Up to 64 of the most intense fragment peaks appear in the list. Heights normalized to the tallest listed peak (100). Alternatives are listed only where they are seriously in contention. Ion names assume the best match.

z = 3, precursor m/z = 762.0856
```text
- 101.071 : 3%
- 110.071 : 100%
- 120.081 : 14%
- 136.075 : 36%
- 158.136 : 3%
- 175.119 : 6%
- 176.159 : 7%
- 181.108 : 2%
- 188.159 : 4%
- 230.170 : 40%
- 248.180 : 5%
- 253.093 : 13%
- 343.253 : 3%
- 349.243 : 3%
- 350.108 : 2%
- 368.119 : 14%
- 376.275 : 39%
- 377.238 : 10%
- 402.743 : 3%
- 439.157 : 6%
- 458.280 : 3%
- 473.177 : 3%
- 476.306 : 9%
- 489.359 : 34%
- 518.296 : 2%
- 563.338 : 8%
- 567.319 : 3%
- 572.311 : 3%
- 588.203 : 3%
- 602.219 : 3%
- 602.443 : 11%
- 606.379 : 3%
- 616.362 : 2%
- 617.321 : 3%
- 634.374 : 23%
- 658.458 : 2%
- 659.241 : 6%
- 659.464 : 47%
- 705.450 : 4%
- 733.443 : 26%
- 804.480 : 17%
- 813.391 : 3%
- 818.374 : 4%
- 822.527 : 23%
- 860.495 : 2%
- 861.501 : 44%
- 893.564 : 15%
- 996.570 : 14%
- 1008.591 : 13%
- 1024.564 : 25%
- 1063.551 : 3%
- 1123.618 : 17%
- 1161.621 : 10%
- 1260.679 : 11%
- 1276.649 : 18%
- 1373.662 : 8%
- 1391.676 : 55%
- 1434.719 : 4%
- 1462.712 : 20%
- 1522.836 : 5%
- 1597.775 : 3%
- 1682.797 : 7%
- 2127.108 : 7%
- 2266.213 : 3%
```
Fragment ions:
- 110.071: imm(H)
- 1391.676: b11
- 659.464: y4
- 861.501: b7
- 230.170: cleaved tag
- 376.275: y1
- 136.075: imm(Y)
- 489.359: y2
- 733.443: b5
- 1024.564: b8
- 822.527: y5
- 634.374: b4
- 1462.712: b12
- 1276.649: b10
- 804.480: b6
- 1123.618: y8
- 893.564: y6
- 996.570: a8
- 368.119: int HDD
- 120.081: imm(F)
- 1008.591: y7
- 253.093: int HD
- 1260.679: y9
- 602.443: y3
- 377.238: b1
- 1161.621: b9
- 476.306: b2
- 563.338: b3
- 1373.662: b11-H2O
- 1682.797: b14
- 439.157: int HDDA
- 1434.719: a12
- 705.450: a5
- 813.391: b13++
- 349.243: a1
- 606.379: a4
- 572.311: b9-H2O++
- 473.177: int GYHD
- 616.362: b4-H2O
Peptide: [+229.1629]-FVSAVAGYHDDAYGILK[+229.1629]
Certainty: 0.99
Modified residues: a TMT 6/10/11-plex tag on the N-terminus and a TMT 6/10/11-plex tag on K17
Matched intensity: 89%
Bond coverage: 16 of 16
Residues the ladder does not order: none

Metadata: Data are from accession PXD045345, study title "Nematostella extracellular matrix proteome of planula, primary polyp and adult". The sample analysed here came from Nematostella vectensis. Experimental condition: material: decellularized mesoglea (extracellular matrix). Proteins were digested with trypsin. Instrument of acquisition: Q Exactive.